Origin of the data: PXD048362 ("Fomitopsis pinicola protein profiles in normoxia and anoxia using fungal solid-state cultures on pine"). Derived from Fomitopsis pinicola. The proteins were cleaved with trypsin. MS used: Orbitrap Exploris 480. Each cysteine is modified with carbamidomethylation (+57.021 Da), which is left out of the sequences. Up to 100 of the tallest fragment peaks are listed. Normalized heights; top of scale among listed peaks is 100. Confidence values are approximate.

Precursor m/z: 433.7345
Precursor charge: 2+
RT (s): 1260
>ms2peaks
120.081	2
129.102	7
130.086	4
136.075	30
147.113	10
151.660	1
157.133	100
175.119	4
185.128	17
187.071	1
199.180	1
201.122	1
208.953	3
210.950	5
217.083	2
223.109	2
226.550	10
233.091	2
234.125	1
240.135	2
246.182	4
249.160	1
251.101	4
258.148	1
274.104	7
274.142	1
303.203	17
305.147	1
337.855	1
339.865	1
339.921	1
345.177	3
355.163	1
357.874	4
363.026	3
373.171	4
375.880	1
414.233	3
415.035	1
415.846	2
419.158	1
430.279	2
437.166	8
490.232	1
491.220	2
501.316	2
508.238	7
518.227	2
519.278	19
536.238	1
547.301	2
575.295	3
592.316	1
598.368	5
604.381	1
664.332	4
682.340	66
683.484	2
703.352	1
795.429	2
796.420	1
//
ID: AIYSEGVK
ID confidence: near certain
PTMs: none; Chemical formula: C39H63N9O13; Calculated mass: 865.4545 Da; Precursor error: -0.1 ppm; Share of listed intensity explained: 78%; Neutral mass: 865.454 Da; Order taken from the database: S4-E5
Fragment assignments: 129.102 = y(1)-H2O | 130.086 = y(1)-NH3 | 136.075 = Y immonium | 147.113 = y(1) | 157.133 = a(2) | 185.128 = b(2) | 187.071 = int EG | 217.083 = int SE | 223.109 = int YS-CO | 233.091 = int YS-H2O | 246.182 = y(2) | 251.101 = int YS | 274.104 = int SEG | 303.203 = y(3) | 373.171 = int SEGV | 414.233 = y(4)-H2O | 437.166 = int YSEG | 519.278 = y(5) | 664.332 = y(6)-H2O | 682.340 = y(6) | 795.429 = y(7)
Likely co-fragmented peptide: ARPSYQPAAIAR (3+, m/z 434.24): 175.119 = y(1) | 430.279 = y(4) | 501.316 = y(5) | 575.295 = b(5) | 598.368 = y(6) | 703.352 = b(6)